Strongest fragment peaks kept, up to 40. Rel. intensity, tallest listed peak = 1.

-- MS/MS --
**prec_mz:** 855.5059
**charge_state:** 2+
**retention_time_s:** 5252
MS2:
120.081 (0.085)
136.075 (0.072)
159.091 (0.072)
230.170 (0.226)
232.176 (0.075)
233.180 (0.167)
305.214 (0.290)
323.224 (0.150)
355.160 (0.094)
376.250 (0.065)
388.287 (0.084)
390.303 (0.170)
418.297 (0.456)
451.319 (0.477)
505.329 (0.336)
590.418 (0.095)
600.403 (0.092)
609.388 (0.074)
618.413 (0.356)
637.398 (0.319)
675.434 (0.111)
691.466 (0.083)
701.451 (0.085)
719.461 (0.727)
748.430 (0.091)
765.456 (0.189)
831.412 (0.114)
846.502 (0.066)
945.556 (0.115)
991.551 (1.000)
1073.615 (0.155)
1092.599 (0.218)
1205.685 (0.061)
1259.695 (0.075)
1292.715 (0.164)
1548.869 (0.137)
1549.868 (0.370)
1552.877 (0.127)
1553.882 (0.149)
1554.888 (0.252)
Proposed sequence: [+304.2071]-LSLTPEQWK[+304.2071] (99%)
Modified residues: a TMTpro tag on the N-terminus and a TMTpro tag on K9; Calculated monoisotopic mass: 1709.0009 Da; Precursor mass error: -2.1 ppm; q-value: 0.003; Observed mass: 1708.997 Da; Termini: one end was not made by the enzyme; Order not shown by the fragments: P5-E6
Peak annotations:
immonium W 159.091
cleaved tag 305.214
int(PEQ) 355.160
a1 390.303
b1 418.297
y1 451.319
b2 505.329
a3 590.418
b3-H2O 600.403
b3 618.413
y2 637.398
a4 691.466
b4-H2O 701.451
b4 719.461
y3-NH3 748.430
y3 765.456
prec-H2O 2+ 846.502
b6 945.556
y5 991.551
b7 1073.615
y6 1092.599
y7 1205.685
b8 1259.695
y8 1292.715

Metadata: Organism: Homo sapiens. Digestion: trypsin. The spectra come from Orbitrap Exploris 480, and fragmentation was by HCD.